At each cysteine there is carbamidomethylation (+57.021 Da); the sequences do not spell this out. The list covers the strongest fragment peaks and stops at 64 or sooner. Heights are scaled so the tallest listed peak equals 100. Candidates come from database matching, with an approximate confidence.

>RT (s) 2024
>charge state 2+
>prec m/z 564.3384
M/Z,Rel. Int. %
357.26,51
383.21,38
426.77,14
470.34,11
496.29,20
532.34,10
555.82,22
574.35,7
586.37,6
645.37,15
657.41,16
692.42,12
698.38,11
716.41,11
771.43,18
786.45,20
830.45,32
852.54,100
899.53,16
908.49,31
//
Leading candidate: M[Oxidation]KPWVIPIK
Certainty: 0.90
Elemental formula: C55H90N12O11S
Calculated monoisotopic mass: 1126.6573 Da
Error: +4.4 ppm
Bond coverage: 3 of 8
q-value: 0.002
Observed mass: 1126.662 Da
Peaks accounted for: 852.54 y7; 357.26 y3; 383.21 internal PWV; 555.82 parent-NH3++; 771.43 b6; 426.77 y7++; 470.34 y4; 532.34 parent-CH4SO++

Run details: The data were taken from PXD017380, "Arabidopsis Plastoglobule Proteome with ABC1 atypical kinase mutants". The sample was obtained from Arabidopsis thaliana. Experimental condition: strain: Col-0; time: 2.5 weeks growth; medium: soil, 16 hour photoperiod. Protease: trypsin. The mass spectrometer used for acquisition was Q Exactive.